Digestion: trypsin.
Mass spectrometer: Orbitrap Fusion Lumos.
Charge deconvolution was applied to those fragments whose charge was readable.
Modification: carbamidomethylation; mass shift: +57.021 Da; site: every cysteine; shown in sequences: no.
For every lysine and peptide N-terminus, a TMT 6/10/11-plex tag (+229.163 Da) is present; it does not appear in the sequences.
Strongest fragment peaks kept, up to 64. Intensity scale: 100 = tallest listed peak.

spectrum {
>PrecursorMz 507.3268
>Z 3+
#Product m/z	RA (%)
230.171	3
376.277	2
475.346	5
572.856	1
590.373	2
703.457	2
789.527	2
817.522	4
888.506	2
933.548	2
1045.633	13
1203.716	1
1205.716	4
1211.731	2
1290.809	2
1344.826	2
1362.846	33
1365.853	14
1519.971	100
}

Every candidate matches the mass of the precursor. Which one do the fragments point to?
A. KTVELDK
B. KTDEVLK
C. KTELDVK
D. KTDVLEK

Best fit: C

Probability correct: 0.99
Ion assignments: {"prec": 1519.971, "b(5)": 1045.633, "y(2)": 475.346, "b(3)": 817.522, "tag ion": 230.171, "y(4)": 703.457, "y(1)": 376.277, "y(3)": 590.373, "a(3)": 789.527, "y(6)": 933.548, "b(6)^2+": 572.856}